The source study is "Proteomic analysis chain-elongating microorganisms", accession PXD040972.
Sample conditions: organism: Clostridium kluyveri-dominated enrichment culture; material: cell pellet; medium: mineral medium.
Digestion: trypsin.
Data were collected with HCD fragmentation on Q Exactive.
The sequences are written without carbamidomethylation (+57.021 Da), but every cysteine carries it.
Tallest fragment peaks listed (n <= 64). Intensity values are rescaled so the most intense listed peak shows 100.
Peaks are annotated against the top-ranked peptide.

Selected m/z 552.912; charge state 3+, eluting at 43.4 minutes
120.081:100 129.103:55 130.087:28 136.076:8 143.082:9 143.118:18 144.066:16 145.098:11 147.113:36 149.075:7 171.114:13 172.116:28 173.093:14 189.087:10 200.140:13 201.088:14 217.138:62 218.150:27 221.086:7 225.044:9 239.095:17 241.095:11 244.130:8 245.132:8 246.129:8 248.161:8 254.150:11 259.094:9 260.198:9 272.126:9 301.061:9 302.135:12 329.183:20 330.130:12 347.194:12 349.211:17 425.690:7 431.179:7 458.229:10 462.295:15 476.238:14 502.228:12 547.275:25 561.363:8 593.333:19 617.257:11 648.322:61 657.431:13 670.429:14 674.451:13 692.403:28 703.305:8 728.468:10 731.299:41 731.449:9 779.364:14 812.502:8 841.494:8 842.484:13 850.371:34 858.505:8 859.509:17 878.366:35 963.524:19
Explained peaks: 120.08 (imm. F), 129.10 (y1-H2O), 130.09 (y1-NH3), 145.10 (int(TA-CO)), 147.11 (y1), 173.09 (int(TA)), 189.09 (a2), 200.14 (y2-H2O), 201.09 (int(AE)), 218.15 (y2), 259.09 (int(EE)), 302.14 (int(TAE)), 329.18 (y3-H2O), 330.13 (int(AEE)), 347.19 (y3), 431.18 (b7-NH3²⁺), 458.23 (y4-H2O), 476.24 (y4), 502.23 (b4), 547.28 (y5), 617.26 (b5), 648.32 (y6), 703.31 (a6), 731.30 (b6), 779.36 (y7), 850.37 (a7), 878.37 (b7)
Ranking: {"DTERDNFMTAEEAK": "99%"}
Modifications: none
Calculated mass: 1655.7097 Da
Bonds covered: 10 of 13
Measured neutral mass: 1655.714 Da
Residues the ladder does not order: D1-R4